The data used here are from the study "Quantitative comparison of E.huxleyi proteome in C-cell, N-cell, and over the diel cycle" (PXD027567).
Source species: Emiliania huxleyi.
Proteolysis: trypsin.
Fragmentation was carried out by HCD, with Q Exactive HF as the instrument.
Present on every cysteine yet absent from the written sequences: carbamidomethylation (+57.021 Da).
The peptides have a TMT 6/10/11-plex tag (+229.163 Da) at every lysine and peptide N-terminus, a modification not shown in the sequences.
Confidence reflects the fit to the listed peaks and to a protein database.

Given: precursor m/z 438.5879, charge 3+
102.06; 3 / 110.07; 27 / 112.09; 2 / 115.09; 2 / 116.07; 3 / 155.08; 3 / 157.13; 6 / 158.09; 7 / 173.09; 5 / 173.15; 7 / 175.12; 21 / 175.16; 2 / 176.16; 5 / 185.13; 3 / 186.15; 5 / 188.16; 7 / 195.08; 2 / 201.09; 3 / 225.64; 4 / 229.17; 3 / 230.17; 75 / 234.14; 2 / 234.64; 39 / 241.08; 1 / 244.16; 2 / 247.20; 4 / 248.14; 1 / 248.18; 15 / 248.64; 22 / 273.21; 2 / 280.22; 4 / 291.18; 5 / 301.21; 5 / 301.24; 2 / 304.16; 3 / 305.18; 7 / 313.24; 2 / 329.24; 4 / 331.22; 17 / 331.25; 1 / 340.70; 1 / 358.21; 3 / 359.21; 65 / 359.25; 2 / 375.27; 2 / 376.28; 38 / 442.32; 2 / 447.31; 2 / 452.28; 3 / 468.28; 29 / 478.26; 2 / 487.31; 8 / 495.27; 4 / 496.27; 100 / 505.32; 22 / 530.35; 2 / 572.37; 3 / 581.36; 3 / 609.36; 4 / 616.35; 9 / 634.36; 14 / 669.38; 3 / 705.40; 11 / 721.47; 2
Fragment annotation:
376.28 → y_1
505.32 → y_2
634.36 → y_3
705.40 → y_4
359.21 → b_1
496.27 → b_2
248.64 → b_2^2+
609.36 → b_3
305.18 → b_3^2+
340.70 → b_4^2+
359.25 → y_1-17
487.31 → y_2-18
244.16 → y_2-18^2+
616.35 → y_3-18
478.26 → b_2-18
331.22 → a_1
468.28 → a_2
581.36 → a_3
157.13 → internal LA-28
173.09 → internal AE-28
185.13 → internal LA
201.09 → internal AE
102.06 → immonium E
110.07 → immonium H
230.17 → tag ion
Candidate: EHLAEEK - near certain, 99%
Chemical formula: C52[13C]8H98N12[15N]2O18 | Error: +2.0 ppm | Explained intensity: 72% | Cleavages seen: 6 of 6 | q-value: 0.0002 | Protein match: Eukaryotic translation initiation factor 5A (EMIHUDRAFT_361748, R1DSV0) | Taxon: Emiliania huxleyi | Measured neutral mass: 1312.742 Da | Order taken from the database: none